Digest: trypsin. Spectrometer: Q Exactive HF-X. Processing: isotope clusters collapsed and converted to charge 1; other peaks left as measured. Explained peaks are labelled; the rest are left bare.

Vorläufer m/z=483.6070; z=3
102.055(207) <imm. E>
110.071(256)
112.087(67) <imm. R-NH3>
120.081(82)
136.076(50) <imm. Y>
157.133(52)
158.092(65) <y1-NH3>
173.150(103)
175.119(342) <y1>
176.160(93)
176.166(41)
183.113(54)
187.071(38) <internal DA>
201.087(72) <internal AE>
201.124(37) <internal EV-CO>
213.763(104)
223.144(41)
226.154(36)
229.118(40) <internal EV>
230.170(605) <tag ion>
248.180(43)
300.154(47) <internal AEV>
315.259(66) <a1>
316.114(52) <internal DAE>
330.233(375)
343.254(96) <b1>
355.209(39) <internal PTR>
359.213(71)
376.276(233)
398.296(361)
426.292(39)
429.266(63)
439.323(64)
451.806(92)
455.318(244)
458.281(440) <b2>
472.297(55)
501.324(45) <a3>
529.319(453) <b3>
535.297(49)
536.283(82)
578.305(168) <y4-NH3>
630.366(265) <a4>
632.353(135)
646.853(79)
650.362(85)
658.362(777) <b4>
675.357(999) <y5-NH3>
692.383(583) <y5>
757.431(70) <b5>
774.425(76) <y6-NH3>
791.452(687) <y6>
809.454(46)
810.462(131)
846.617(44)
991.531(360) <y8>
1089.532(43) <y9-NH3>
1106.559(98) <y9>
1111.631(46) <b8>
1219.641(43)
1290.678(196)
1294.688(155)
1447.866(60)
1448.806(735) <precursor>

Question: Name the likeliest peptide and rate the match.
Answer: [TMT6plex]-LDAEVPTRYR
Confidence: 99%
Other possibilities: -

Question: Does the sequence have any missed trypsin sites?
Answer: 1, C-terminal to R8.

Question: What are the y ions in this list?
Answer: y1, y5, y6, y8 and y9.

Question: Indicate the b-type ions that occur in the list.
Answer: b1, b2, b3, b4, b5 and b8.

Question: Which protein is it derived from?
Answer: Plakophilin-1 (PKP1, Q13835), residues 486 to 495.